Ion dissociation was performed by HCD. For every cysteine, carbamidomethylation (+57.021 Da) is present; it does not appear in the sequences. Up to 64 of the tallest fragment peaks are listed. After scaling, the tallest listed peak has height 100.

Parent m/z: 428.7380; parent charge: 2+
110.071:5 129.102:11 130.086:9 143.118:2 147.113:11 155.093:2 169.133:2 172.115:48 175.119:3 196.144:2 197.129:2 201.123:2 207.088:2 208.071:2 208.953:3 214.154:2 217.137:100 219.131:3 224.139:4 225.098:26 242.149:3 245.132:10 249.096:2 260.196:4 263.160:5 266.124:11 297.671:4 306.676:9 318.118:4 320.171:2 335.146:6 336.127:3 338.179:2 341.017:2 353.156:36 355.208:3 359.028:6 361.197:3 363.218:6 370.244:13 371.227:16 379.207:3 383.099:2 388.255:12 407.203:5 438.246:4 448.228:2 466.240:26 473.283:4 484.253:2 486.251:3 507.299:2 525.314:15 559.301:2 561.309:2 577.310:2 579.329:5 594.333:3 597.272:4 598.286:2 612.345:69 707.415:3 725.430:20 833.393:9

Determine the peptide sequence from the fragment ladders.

From precursor m/z 428.7380 and charge 2+, the neutral mass comes to 855.461 Da.

From a start of water plus a proton (19.018), the y ions read from the C-terminal end:
y1 147.113: +128.095 = K
y2 260.196: +113.083 = L/I
y3 388.255: +128.059 = Q
y4 525.314: +137.059 = H
y5 612.345: +87.031 = S
y6 725.430: +113.085 = L/I
Step from the last y ion to MH+: 131.04 = M

Answer: the peptide is MLSHQLK, with calculated mass 855.464 Da. The mass differences alone cannot distinguish L from I.

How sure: 99%
Peak identities: 147.113 = y1 +K, 260.196 = y2 +L, 388.255 = y3 +Q, 525.314 = y4 +H, 263.160 = y4²⁺, 612.345 = y5 +S, 306.676 = y5²⁺, 725.430 = y6 +L, 363.218 = y6²⁺, 245.132 = b2 +ML, 129.102 = y1-H2O, 130.086 = y1-NH3, 370.244 = y3-H2O, 371.227 = y3-NH3, 507.299 = y4-H2O, 594.333 = y5-H2O, 297.671 = y5-H2O²⁺, 707.415 = y6-H2O, 217.137 = a2, 201.123 = internal LS, 207.088 = internal SH-H2O, 214.154 = internal QL-CO, 225.098 = internal SH, 242.149 = internal QL, 266.124 = internal HQ, 320.171 = internal LSH-H2O, 335.146 = internal SHQ-H2O, 338.179 = internal LSH, 353.156 = internal SHQ, 379.207 = internal HQL, 466.240 = internal LSHQ, 110.071 = immonium H